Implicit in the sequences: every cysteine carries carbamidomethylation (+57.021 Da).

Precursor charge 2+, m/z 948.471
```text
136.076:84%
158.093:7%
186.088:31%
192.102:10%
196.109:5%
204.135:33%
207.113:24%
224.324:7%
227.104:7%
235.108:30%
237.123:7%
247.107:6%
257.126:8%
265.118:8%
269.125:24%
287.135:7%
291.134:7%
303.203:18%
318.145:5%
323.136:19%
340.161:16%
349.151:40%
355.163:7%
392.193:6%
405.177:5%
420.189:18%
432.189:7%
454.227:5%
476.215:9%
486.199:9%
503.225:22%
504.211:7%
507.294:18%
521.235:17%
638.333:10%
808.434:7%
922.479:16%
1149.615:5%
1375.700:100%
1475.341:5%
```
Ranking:
#1 YANATPEQVNGLMGFVGK (very strong, 99%)
Molecular formula: C84H130N22O26S
Calculated monoisotopic mass: 1894.9247 Da
Matched intensity: 82%
Backbone bonds with an ion: 11 of 17
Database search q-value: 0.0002
From protein: Short chain dehydrogenase (SMACR_01191, A0A8S8ZXZ9)
Protein positions: 207-224
Fragment ions: immonium Y 136.076; internal AN-CO 158.093; internal AN 186.088; y2 204.135; a2 207.113; internal PE 227.104; b2 235.108; internal ANA 257.126; internal NAT-H2O 269.125; internal NAT 287.135; y3 303.203; b3 349.151; internal PEQ 355.163; a4 392.193; b4 420.189; internal PEQV 454.227; b5-H2O 503.225; b5-NH3 504.211; y5 507.294; b5 521.235; y6 638.333; y8 808.434; y9 922.479; y11 1149.615; y13 1375.700

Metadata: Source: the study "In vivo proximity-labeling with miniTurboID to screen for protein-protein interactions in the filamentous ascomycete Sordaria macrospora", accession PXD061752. Organism(s): Sordaria macrospora. Conditions of this sample: material: mycelium, biotin affinity-enriched proteins; medium: Biomalt maize medium. Proteins were cut into peptides with trypsin. Spectra from Q Exactive HF. The software merged each recognised isotope cluster into one peak at charge 1.